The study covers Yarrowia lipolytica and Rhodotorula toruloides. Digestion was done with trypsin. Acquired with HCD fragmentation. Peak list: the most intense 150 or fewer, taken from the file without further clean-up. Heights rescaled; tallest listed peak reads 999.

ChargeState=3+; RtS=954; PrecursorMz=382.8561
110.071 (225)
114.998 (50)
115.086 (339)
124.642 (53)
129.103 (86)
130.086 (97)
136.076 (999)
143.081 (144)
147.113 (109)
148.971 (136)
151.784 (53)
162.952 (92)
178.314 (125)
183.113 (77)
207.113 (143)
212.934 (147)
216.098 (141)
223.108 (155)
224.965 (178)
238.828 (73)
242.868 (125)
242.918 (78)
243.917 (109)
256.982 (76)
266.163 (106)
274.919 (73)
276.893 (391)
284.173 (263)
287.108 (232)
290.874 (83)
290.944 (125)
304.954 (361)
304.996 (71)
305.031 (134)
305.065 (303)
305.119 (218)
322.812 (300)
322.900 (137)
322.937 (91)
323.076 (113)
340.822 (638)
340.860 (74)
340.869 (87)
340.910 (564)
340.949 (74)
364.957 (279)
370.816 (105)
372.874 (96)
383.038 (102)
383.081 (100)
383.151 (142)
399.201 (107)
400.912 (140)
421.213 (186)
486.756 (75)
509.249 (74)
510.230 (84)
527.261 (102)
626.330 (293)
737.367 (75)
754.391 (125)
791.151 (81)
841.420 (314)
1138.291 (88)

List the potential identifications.
AAYSQVQDHK
Probability correct: 0.99
Also possible: none in contention

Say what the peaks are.
imm H	110.071
a2	115.086
y1-H2O	129.103
y1-NH3	130.086
imm Y	136.076
b2	143.081
y1	147.113
y2-H2O	266.163
y2	284.173
y3	399.201
y7²⁺	421.213
y4-H2O	509.249
y4-NH3	510.230
y4	527.261
y5	626.330
y6-NH3	737.367
y6	754.391
y7	841.420